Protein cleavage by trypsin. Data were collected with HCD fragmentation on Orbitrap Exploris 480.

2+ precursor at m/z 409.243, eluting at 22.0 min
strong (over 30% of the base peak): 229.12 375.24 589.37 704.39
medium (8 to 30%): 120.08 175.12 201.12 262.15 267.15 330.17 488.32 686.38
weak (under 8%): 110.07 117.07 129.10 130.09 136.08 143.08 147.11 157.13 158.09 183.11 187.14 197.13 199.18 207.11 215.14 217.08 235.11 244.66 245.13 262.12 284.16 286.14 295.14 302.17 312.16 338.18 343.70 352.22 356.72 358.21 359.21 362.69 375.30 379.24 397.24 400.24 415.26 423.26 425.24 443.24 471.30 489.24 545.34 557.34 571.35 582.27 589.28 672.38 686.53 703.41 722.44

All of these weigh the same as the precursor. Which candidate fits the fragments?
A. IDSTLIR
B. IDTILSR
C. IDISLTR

B
Matched b and y ions stand at 4 for A, 9 for B and 4 for C.

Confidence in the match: very high, 99%
Assignments:
* 589.37 = y5
* 704.39 = y6
* 375.24 = y3
* 229.12 = b2
* 686.38 = y6-H2O
* 488.32 = y4
* 201.12 = a2
* 175.12 = y1
* 262.15 = y2
* 330.17 = b3
* 312.16 = b3-H2O
* 187.14 = internal TI-CO
* 358.21 = y3-NH3
* 343.70 = y6-H2O²⁺
* 215.14 = internal TI
* 245.13 = y2-NH3
* 400.24 = prec-H2O²⁺
* 217.08 = internal DT
* 425.24 = b4-H2O
* 158.09 = y1-NH3
* 197.13 = internal TI-H2O
* 302.17 = a3
* 244.66 = y4²⁺
* 415.26 = internal TILS